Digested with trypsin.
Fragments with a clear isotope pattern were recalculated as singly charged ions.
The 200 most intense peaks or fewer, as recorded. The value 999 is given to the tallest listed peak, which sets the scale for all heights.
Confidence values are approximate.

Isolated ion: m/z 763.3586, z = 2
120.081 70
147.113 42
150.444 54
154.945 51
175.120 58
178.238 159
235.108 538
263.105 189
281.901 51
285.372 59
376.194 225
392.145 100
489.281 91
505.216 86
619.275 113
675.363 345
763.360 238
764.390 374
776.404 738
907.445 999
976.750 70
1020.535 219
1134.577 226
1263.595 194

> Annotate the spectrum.
175.120 y1 +R; 376.194 y3 +SN; 489.281 y4 +L; 675.363 y5 +W; 776.404 y6 +T; 907.445 y7 +M; 1020.535 y8 +L; 1134.577 y9 +N; 1263.595 y10 +E; 263.105 b2 +DF; 392.145 b3 +E; 619.275 b5 +NL; 235.108 a2; 763.360 p^2; 120.081 Imm-F

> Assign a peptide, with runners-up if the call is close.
{"DFENLMTWLSNR": "99%"}

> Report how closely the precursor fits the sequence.
The calculated m/z equals 763.3588; accordingly, the error equals -0.3 ppm.

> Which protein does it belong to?
SFRICE_008314 (SFRICE_008314, A0A2H1WAL2, Spodoptera frugiperda), residues 573 to 584; the same sequence is also encoded elsewhere (other genes: 2).

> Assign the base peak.
The peak at m/z 907.445 belongs to y7, i.e. the last 7 residues (MTWLSNR), charge 1+.

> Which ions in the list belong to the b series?
b2, b3 and b5.